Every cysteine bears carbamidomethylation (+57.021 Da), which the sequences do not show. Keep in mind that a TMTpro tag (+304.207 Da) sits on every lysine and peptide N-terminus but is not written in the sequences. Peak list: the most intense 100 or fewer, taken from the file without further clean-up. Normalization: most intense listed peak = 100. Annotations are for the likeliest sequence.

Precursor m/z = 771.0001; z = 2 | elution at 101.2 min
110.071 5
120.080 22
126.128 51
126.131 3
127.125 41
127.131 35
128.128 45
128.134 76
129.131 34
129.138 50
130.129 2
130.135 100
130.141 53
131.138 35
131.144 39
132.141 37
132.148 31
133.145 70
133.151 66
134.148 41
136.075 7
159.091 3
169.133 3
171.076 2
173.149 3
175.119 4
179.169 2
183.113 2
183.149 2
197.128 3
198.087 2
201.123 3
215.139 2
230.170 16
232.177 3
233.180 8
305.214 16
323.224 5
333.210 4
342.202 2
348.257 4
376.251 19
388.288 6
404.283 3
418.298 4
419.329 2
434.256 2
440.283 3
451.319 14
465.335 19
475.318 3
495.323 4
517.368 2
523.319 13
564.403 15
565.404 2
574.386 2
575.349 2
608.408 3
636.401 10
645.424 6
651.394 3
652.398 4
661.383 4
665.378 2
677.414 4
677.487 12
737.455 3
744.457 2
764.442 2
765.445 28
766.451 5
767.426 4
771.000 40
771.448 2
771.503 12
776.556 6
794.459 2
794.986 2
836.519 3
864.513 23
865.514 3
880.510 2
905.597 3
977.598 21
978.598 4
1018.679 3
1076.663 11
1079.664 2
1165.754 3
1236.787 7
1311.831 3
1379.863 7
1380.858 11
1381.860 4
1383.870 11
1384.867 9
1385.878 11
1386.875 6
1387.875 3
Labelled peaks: [(451.319, "y1 +K"), (564.403, "y2 +I"), (677.487, "y3 +L"), (1165.754, "y7"), (376.251, "b1 +A"), (475.318, "b2 +V"), (864.513, "b5 +EFL"), (977.598, "b6 +L"), (348.257, "a1"), (836.519, "a5"), (771.000, "p(2+)"), (120.080, "immonium F"), (305.214, "cleaved tag"), (126.128, "tag reporter"), (126.131, "tag reporter"), (127.125, "tag reporter"), (127.131, "tag reporter"), (128.128, "tag reporter"), (128.134, "tag reporter"), (129.131, "tag reporter"), (129.138, "tag reporter"), (130.129, "tag reporter"), (130.135, "tag reporter"), (130.141, "tag reporter"), (131.138, "tag reporter"), (131.144, "tag reporter"), (132.141, "tag reporter"), (132.148, "tag reporter"), (133.145, "tag reporter"), (133.151, "tag reporter"), (134.148, "tag reporter"), (565.404, "y2 iso1"), (771.503, "p(2+) iso1"), (865.514, "b5 iso1"), (978.598, "b6 iso1")]
Peptide: AVEFLLIK (confidence 0.85); alternatively something else (confidence 0.15)
Mass error: -1.9 ppm
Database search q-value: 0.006
Taxon: Homo sapiens
Measured neutral mass: 1539.986 Da
Order taken from the database: E3-L5

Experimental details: Sampled organism(s): Homo sapiens. The protease here was trypsin. Instrument: Orbitrap Exploris 480 (fragmentation by HCD).